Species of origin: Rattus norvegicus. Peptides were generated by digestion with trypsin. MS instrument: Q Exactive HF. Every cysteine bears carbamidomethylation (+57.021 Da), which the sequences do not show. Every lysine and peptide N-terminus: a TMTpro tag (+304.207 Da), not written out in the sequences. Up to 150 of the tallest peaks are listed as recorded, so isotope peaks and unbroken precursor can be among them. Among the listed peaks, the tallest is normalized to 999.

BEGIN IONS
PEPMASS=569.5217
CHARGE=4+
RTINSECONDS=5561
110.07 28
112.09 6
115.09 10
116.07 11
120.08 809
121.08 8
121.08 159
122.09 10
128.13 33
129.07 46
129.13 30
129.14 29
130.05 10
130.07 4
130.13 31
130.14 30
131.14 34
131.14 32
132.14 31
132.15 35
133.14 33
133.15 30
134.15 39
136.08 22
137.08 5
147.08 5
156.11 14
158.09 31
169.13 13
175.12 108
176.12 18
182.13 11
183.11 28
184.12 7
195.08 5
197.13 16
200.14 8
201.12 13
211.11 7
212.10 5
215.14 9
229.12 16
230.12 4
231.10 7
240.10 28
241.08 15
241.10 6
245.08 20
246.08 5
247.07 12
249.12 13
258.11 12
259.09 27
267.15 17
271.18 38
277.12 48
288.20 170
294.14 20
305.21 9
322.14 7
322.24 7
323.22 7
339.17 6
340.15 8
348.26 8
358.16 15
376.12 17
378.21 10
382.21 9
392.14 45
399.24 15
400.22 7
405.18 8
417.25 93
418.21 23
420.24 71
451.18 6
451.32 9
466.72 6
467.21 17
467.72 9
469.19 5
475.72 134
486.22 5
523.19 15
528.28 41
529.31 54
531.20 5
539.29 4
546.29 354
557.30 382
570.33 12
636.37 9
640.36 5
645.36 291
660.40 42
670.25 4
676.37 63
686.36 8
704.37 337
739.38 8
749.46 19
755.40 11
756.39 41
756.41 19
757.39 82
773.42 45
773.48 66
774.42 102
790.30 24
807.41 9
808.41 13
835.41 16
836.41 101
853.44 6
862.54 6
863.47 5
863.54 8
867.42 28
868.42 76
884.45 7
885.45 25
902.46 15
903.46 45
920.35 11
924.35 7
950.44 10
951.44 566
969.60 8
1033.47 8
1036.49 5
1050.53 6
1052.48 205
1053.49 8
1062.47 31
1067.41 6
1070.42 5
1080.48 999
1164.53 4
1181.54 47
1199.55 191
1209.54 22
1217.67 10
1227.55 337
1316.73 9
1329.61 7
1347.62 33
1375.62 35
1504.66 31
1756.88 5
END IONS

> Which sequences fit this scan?
1) DHFMDEFFEQVEEIR: 0.99

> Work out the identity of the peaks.
y1 175.12, y2 288.20, y3 417.25, y4 546.29, y5 645.36, y6 773.42, y7 902.46, b1 420.24, b2 557.30, b3 704.37, b4 835.41, b4 2+ 418.21, b5 950.44, b5 2+ 475.72, y1-NH3 158.09, y2-NH3 271.18, y3-H2O 399.24, y3-NH3 400.22, y4-H2O 528.28, y6-H2O 755.40, y6-NH3 756.39, y6-H2O 2+ 378.21, y7-H2O 884.45, b2-H2O 539.29, b3-H2O 686.36, b5-H2O 2+ 466.72, a2 529.31, a3 676.37, a4 807.41, int(VE-CO) 201.12, int(VE-H2O) 211.11, int(VE) 229.12, int(EE-CO) 231.10, int(EQ-H2O) 240.10, int(EE-H2O) 241.08, int(DE) 245.08, int(MD) 247.07, int(EF-CO) 249.12, int(EQ) 258.11, int(EE) 259.09, int(EF) 277.12, int(VEE-H2O) 340.15, int(VEE) 358.16, int(MDE) 376.12, int(DEF) 392.14, int(FEQ) 405.18, int(EQVE) 486.22, int(FMDE) 523.19, int(HFMD) 531.20, imm H 110.07, imm R-NH3 112.09, imm F 120.08, intact tag 305.21, reporter 128.13, reporter 129.13, reporter 129.14, reporter 130.13, reporter 130.14, reporter 131.14, reporter 131.14, reporter 132.14, reporter 132.15, reporter 133.14, reporter 133.15, reporter 134.15, imm F 13C 121.08, imm F 13C2 122.09, y1 13C 176.12, int(VE) 13C 230.12, int(EQ-H2O) 13C 241.10, int(DE) 13C 246.08

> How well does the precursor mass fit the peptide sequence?
Since the calculated m/z is 569.5220, the error works out to -0.5 ppm.

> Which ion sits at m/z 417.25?
The peak at m/z 417.25 is assigned to y3, which represents the last 3 residues (EIR), charge 1+.

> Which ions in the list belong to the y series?
y1, y2, y3, y4, y5, y6 and y7.

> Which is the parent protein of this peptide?
Syntaxin-1B (Stx1b, P61265), residues 26 to 40.